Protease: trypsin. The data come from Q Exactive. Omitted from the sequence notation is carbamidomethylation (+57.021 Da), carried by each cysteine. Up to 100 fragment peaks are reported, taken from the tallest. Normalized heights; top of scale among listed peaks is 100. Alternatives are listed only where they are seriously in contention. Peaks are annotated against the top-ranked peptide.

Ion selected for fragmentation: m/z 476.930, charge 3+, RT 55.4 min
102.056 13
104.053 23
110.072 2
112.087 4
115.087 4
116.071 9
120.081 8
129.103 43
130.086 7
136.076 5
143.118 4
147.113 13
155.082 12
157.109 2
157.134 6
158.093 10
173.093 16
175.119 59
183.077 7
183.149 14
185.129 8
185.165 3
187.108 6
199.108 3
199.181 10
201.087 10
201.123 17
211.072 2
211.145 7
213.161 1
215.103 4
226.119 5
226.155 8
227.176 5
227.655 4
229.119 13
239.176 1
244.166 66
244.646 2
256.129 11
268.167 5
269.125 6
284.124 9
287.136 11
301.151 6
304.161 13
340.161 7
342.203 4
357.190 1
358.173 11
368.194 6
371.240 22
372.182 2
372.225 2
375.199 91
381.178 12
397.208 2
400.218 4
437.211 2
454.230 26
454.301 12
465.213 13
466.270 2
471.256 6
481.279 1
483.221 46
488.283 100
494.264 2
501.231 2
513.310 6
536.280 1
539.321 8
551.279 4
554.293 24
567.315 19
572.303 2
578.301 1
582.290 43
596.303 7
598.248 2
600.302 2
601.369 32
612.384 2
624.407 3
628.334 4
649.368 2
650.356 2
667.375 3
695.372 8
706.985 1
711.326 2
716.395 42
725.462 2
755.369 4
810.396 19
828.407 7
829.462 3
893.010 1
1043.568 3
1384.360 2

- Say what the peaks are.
  102.056 is a1, 112.087 is Imm-R-NH3, 157.109 is y1-H2O, 157.134 is int(LA-CO), 158.093 is y1-NH3, 173.093 is a2, 175.119 is y1, 183.077 is b2-H2O, 185.129 is int(LA), 185.165 is int(VL-CO), 187.108 is int(DV-CO), 199.181 is int(IL-CO), 201.087 is b2, 201.123 is int(LD-CO), 213.161 is int(VL), 215.103 is int(DV), 227.176 is int(IL), 229.119 is int(LD), 244.646 is y4++, 287.136 is y2-NH3, 301.151 is int(GKD), 304.161 is y2, 342.203 is int(LDI), 357.190 is b7++, 358.173 is y3-NH3, 368.194 is b4-H2O, 375.199 is y3, 400.218 is int(GKDV), 471.256 is b9++, 483.221 is b5-H2O, 488.283 is y4, 501.231 is b5, 572.303 is a6, 582.290 is b6-H2O, 600.302 is b6, 601.369 is y5, 695.372 is b7-H2O, 716.395 is y6, 810.396 is b8-H2O, 828.407 is b8, 1043.568 is y9

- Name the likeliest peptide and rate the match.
  EAGKDVLDILAER, confident, 99%